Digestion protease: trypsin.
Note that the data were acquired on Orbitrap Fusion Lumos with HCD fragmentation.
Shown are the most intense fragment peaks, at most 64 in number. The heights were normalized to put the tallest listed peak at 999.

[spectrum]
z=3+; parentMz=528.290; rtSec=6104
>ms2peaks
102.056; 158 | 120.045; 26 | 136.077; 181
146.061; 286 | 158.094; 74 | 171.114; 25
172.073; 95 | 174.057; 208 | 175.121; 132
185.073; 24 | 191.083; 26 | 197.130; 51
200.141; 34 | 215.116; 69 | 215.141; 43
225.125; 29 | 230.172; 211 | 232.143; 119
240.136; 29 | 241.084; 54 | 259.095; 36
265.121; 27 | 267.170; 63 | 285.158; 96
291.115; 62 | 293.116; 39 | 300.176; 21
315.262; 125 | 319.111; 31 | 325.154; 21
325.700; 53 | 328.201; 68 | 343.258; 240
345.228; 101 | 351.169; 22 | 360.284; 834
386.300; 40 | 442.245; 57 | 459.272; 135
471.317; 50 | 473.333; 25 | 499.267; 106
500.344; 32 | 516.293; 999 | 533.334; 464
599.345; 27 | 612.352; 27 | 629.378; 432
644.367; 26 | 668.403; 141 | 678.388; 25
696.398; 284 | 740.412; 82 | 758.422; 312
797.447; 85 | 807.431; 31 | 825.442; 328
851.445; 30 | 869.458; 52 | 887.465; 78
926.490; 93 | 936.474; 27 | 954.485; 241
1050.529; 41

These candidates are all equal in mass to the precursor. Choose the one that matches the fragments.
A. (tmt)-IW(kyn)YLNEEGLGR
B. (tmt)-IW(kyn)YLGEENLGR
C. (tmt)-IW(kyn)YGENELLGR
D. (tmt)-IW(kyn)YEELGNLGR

D ((tmt)-IW(kyn)YEELGNLGR). Count of matched b and y ions: 8 for A, 9 for B, 8 for C and 14 for D.

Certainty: 0.90
Annotated peaks: 516.293 = y5, 533.334 = b2, 629.378 = y6, 825.442 = b4, 758.422 = y7, 696.398 = b3, 954.485 = b5, 343.258 = b1, 230.172 = cleaved tag, 136.077 = imm(Y), 102.056 = imm(E), 668.403 = a3, 459.272 = y4, 175.121 = y1, 315.262 = a1, 232.143 = y2, 499.267 = y5-NH3, 345.228 = y3, 285.158 = int LGN, 172.073 = int GN, 926.490 = a5, 797.447 = a4, 740.412 = y7-H2O, 887.465 = y8, 158.094 = y1-NH3, 215.116 = y2-NH3, 328.201 = y3-NH3, 442.245 = y4-NH3, 241.084 = int EE-H2O, 869.458 = y8-H2O, 1050.529 = y9, 293.116 = int YE, 259.095 = int EE, 807.431 = b4-H2O, 265.121 = int YE-CO, 612.352 = y6-NH3, 936.474 = b5-H2O, 678.388 = b3-H2O, 171.114 = int LG